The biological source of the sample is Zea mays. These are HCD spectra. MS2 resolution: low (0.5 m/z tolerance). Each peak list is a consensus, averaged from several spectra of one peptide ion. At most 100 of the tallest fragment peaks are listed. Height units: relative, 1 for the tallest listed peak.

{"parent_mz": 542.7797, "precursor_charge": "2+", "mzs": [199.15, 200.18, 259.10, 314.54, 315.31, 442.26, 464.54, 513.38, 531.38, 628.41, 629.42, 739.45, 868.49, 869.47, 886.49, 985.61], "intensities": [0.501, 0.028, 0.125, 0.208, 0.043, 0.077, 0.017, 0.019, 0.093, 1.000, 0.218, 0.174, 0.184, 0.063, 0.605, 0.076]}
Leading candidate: VVEEPAPESK
Confidence: 90%
Elemental formula: C47H77N11O18 | Intensity explained: 92% | Bonds covered: 4 of 9 | Order taken from the database: A6-K10
Annotation: 628.41 y6; 886.49 y8; 199.15 b2; 629.42 y6 iso1; 314.54 y6 2+; 868.49 y8-H2O; 739.45 y7-H2O; 531.38 y5; 442.26 y4-H2O; 985.61 y9; 513.38 y5-H2O